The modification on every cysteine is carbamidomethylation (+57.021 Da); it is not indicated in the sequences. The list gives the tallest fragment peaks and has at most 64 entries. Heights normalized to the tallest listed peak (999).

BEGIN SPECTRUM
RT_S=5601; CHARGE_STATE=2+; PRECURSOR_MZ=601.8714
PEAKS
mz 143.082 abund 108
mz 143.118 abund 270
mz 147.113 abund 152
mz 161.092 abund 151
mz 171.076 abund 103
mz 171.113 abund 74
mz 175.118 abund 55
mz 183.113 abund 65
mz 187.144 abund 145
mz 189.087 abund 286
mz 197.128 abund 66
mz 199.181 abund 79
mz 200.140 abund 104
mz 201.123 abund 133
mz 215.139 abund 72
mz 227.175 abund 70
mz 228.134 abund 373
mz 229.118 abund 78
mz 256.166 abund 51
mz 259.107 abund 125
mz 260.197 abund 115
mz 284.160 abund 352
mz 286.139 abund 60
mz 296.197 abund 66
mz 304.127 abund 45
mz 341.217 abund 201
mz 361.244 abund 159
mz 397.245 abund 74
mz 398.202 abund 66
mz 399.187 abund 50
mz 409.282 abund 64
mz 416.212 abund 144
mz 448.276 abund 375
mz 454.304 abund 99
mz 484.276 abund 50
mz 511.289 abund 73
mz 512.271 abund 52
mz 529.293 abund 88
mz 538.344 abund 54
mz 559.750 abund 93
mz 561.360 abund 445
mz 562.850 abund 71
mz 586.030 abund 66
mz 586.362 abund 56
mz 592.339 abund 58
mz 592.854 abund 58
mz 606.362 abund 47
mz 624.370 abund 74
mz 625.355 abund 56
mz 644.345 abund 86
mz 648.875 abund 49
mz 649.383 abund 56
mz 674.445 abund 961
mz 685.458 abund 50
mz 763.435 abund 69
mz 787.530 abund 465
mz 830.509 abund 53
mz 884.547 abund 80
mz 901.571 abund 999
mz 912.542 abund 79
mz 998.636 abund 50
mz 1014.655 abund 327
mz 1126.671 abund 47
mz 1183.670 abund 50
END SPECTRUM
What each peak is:
147.113  y1 +K
260.197  y2 +L
361.244  y3 +T
448.276  y4 +S
561.360  y5 +L
674.445  y6 +L
787.530  y7 +I
901.571  y8 +N
1014.655  y9 +I
189.087  b2 +ST
416.212  b4 +IN
529.293  b5 +I
884.547  y8-NH3
171.076  b2-H2O
284.160  b3-H2O
398.202  b4-H2O
399.187  b4-NH3
511.289  b5-H2O
512.271  b5-NH3
624.370  b6-H2O
625.355  b6-NH3
161.092  a2
183.113  internal LS-H2O
187.144  internal TI-CO
197.128  internal TI-H2O
199.181  internal IL-CO
200.140  internal IN-CO
201.123  internal LS
215.139  internal TI
227.175  internal IL
228.134  internal IN
341.217  internal INI
454.304  internal INIL
Hits:
1. STINILLSTLK - near certain
Elemental formula: C54H99N13O17
Mass error: +0.0 ppm
Intensity explained: 76%
Protein's organism: Homo sapiens
Residues whose order the peaks leave open: S1-T2

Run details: The sample was sourced from Homo sapiens. Sample conditions: strain: NB4; material: cells; medium: RPMI-1640; method: label-free nanoLC-MS/MS, Q Exactive, Top10 HCD. Note that fragmentation was by HCD.